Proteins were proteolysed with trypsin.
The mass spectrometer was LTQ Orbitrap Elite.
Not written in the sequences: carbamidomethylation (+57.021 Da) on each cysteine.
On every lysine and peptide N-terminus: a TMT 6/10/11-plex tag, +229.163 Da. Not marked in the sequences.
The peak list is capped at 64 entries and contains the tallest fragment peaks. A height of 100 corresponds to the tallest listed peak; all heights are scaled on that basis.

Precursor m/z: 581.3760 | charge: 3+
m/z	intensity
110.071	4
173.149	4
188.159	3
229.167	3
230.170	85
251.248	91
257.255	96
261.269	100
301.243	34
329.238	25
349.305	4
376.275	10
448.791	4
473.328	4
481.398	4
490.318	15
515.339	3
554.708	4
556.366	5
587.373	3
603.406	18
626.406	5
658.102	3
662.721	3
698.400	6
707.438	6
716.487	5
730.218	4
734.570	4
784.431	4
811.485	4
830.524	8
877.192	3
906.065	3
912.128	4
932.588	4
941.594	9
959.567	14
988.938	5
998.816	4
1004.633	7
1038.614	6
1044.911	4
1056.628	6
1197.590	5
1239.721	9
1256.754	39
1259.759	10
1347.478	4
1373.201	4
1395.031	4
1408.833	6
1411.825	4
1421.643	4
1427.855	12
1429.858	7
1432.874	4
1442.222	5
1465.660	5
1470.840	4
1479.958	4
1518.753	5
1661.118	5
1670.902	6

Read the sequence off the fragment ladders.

The precursor at m/z 581.3760, charge 3+, has a neutral mass of 1741.106 Da.

y series | from C-terminus | start H2O + H+ (19.018):
y1 376.275: +357.257 = K(+229.16)
y2 490.318: +114.043 = N
y3 603.406: +113.088 = L/I
y4 716.487: +113.081 = L/I
y5 830.524: +114.037 = N
y6 959.567: +129.043 = E
Step from the last y ion to MH+: 782.55 = residues not identified by this step

These steps get as far as <gap 782.55>ENLLNK, leaving the gaps open. L = Leu or Ile.

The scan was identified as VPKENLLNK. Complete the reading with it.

The gap of 782.55 is (tmt)-VPK(tmt), calculated 782.542.
Calculated mass 1741.107 Da; observed 1741.106 Da.

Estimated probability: 0.99
Identified fragments: tag ion at 230.170, a1 at 301.243, b1 at 329.238, y3 at 603.406, y2 at 490.318, y6 at 959.567, y1 at 376.275, y5 at 830.524, y8^2 at 707.438, y4 at 716.487